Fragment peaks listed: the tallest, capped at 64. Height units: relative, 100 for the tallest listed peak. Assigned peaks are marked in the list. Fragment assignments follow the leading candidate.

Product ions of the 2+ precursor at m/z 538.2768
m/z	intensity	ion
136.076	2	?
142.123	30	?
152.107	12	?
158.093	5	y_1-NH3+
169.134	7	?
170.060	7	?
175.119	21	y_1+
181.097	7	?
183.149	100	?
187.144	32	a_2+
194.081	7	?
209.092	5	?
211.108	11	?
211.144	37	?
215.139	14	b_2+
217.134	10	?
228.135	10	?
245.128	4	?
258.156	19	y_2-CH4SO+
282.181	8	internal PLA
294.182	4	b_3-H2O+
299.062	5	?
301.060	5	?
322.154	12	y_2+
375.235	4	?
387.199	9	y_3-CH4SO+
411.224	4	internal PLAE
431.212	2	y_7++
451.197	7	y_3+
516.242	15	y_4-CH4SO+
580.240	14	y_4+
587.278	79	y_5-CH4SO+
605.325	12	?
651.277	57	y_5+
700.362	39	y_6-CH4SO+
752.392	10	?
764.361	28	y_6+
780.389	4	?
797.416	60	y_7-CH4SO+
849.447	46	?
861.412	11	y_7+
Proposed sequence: LTPLAEEM(ox)R
Confidence: 0.99
PTMs: oxidation on M8 | Monoisotopic mass: 1074.5379 Da | Explained intensity: 57% | Bonds covered: 7 of 8 | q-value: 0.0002 | Source protein: Apolipoprotein A-I (APOA1, A0A9L0RR06) | Location: 149-157 | Taxon: Equus caballus | Residues whose order the peaks leave open: L1-T2
Likely also present: VQPFTETVR/2 at m/z 538.79, with b_2+ 228.135, y_3+ 375.235, y_5+ 605.325, y_6+ 752.392, y_7+ 849.447

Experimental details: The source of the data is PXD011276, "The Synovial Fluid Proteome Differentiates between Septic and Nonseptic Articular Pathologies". The biological source of the sample is Equus caballus. Protein cleavage by trypsin. Spectra were acquired on Q Exactive.